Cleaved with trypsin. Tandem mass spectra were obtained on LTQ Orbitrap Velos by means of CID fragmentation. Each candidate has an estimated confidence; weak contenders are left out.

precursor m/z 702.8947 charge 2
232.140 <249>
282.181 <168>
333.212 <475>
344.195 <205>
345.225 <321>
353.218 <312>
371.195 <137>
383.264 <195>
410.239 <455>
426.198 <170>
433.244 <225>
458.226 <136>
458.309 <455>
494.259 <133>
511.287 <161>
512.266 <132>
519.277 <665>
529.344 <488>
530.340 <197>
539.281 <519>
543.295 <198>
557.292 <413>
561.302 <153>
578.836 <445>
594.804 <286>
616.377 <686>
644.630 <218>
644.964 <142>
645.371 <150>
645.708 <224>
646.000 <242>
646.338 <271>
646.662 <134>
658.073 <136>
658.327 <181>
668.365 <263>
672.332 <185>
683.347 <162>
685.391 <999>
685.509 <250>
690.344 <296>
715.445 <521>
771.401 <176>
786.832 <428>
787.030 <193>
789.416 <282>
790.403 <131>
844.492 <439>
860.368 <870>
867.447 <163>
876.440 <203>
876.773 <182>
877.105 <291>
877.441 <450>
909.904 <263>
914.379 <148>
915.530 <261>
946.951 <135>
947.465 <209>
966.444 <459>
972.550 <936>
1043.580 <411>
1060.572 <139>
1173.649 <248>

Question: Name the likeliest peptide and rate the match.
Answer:
  FTLAGAEVSALLGR (very strong)

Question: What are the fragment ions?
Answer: y2 at 232.140 | b3-H2O at 344.195 | y3 at 345.225 | b4 at 433.244 | y4 at 458.309 | y5 at 529.344 | b6-H2O at 543.295 | b6 at 561.302 | y12²⁺ at 578.836 | y6 at 616.377 | b7-H2O at 672.332 | b7 at 690.344 | y7 at 715.445 | b8-H2O at 771.401 | b8 at 789.416 | y8 at 844.492 | b9 at 876.440 | y9 at 915.530 | y10 at 972.550 | y11 at 1043.580 | b11 at 1060.572 | b12 at 1173.649

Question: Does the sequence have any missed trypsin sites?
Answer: It has none.